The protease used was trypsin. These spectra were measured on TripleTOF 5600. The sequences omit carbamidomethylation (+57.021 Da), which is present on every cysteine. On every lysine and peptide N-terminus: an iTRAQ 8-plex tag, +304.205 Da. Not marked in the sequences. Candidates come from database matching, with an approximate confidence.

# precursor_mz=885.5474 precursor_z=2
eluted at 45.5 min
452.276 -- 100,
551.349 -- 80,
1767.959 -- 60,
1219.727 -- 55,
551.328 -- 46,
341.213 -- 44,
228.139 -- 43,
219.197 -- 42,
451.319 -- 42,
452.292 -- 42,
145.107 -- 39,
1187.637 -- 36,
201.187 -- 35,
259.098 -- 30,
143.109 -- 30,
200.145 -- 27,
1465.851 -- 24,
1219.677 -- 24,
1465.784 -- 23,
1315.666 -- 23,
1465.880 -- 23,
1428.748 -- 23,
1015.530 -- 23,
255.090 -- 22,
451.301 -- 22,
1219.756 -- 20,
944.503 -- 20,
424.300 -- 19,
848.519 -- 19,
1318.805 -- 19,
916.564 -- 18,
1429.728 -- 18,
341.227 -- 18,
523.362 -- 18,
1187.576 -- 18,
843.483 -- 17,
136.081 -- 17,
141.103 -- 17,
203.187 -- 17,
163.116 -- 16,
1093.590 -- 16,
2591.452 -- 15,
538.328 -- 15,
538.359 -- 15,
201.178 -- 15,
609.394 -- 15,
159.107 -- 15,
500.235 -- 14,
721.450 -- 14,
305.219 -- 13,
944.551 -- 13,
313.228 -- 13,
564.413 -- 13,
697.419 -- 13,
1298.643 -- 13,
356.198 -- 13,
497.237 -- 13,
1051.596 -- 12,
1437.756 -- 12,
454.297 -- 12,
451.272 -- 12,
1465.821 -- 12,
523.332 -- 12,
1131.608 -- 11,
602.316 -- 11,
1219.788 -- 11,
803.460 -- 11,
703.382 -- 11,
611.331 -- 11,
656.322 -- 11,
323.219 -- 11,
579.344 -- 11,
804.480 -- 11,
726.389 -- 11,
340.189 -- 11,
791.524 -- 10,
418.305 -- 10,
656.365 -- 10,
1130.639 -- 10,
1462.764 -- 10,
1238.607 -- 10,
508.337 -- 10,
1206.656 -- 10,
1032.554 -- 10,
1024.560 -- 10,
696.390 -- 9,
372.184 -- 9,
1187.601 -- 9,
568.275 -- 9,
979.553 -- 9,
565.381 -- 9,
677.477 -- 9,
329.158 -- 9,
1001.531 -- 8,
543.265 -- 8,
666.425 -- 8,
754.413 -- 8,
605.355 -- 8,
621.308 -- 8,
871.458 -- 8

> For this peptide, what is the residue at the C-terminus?
Lysine (K).

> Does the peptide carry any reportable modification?
No, nothing to report.

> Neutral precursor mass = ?
A neutral mass of 1769.080 Da follows from (m/z − 1.00728) × 2.

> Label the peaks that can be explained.
451.319 (y1), 452.276 (b1), 523.362 (a2), 551.349 (b2), 564.413 (y2), 677.477 (y3), 791.524 (y4), 848.519 (b5), 979.553 (b6), 1093.590 (b7), 1206.656 (b8), 1219.727 (y8), 1318.805 (y9)

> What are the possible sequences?
- FVPTVMNILK (near certain, 99%)

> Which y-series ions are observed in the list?
y1, y2, y3, y4, y8 and y9.